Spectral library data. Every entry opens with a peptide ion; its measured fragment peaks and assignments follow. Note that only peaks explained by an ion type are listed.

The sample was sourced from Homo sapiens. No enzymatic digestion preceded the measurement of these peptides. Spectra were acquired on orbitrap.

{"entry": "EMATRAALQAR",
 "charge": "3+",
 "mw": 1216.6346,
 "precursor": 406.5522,
 "peaks": {"112.087": [4, "imm R-NH3"], "158.092": [7, "y1-NH3"], "175.119": [17, "y1"], "233.096": [7, "a2"], "246.156": [7, "y2"], "357.188": [6, "y3-NH3"], "374.214": [15, "y3"], "487.299": [12, "y4"], "558.336": [11, "y5"], "571.266": [13, "b5-H2O"], "629.372": [18, "y6"], "642.304": [7, "b6-H2O"], "713.341": [8, "b7-H2O"], "768.447": [14, "y7-NH3"], "785.473": [8, "y7"], "869.493": [6, "y8-NH3"], "886.521": [29, "y8"], "939.543": [8, "y9-H2O"], "957.558": [100, "y9"], "1088.598": [14, "y10"]}}
Conf.: 99%

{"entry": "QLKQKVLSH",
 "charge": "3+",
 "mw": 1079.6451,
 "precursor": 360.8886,
 "peaks": {"84.045": [36, "imm Q-NH3"], "84.081": [53, "imm K-NH3"], "86.097": [39, "imm L/I"], "110.072": [54, "imm H"], "156.077": [100, "y1"], "224.139": [10, "b2-H2O"], "225.099": [13, "y2-H2O"], "243.109": [58, "y2"], "356.193": [54, "y3"], "455.261": [27, "y4"], "481.277": [18, "b4-NH3"], "608.387": [31, "b5-H2O"], "693.402": [11, "y6-H2O"], "839.509": [17, "y7"]}}
Conf.: 99%

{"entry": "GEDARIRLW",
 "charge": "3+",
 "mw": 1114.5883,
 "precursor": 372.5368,
 "peaks": {"159.076": [43, "a2"], "159.092": [18, "imm W"], "187.071": [14, "b2"], "587.366": [23, "y4"], "726.440": [13, "y5-NH3"], "814.504": [100, "y6"], "911.509": [14, "b8"], "929.530": [84, "y7"], "1040.566": [24, "y8-H2O"], "1058.574": [18, "y8"]}}
Conf.: 99%

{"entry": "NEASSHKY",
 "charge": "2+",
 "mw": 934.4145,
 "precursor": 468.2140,
 "peaks": {"87.056": [42, "a1"], "102.055": [55, "imm E"], "110.072": [53, "imm H"], "136.076": [21, "imm Y"], "182.081": [12, "y1"], "216.098": [100, "a2"], "226.082": [48, "b2-H2O"], "227.066": [13, "b2-NH3"], "244.093": [96, "b2"], "266.160": [24, "int. HK"], "310.176": [36, "y2"], "312.130": [11, "int. SSH"], "315.130": [24, "b3"], "383.167": [35, "int. ASSH"], "440.225": [33, "int. SSHK"], "447.235": [25, "y3"], "459.703": [9, "parent-NH3++"], "534.267": [26, "y4"], "621.296": [64, "y5"], "692.336": [93, "y6"], "803.368": [51, "y7-H2O"]}}
Conf.: 99%